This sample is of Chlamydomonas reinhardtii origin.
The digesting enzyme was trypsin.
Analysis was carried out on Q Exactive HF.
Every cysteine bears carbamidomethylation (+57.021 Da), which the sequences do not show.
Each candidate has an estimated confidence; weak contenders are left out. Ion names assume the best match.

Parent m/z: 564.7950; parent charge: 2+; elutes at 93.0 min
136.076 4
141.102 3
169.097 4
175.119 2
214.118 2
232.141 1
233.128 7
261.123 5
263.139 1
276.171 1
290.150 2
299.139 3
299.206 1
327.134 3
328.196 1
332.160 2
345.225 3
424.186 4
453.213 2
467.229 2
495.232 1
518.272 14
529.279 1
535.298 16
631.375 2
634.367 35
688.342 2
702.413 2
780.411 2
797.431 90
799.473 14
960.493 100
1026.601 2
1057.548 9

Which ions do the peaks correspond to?
175.119: y1 +R | 232.141: y2 +G | 345.225: y3 +I | 535.298: y4 +W[Trp->Kynurenin] | 634.367: y5 +V | 797.431: y6 +Y | 960.493: y7 +Y | 1057.548: y8 +P | 529.279: y8++ | 169.097: b2 +AP | 332.160: b3 +Y | 328.196: y3-NH3 | 518.272: y4-NH3 | 780.411: y6-NH3 | 141.102: a2 | 233.128: internal PY-CO | 261.123: internal PY | 263.139: internal YV | 290.150: internal VW[Trp->Kynurenin] | 299.139: internal YY-CO | 327.134: internal YY | 424.186: internal PYY | 453.213: internal YVW[Trp->Kynurenin] | 136.076: Imm-Y

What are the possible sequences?
APYYVW[Trp->Kynurenin]IGR
Confidence in the match: 90%

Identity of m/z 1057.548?
Peak at m/z 1057.548, assigned y8: the last 8 residues (PYYVWIGR), charge 1+.

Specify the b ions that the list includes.
b2 and b3.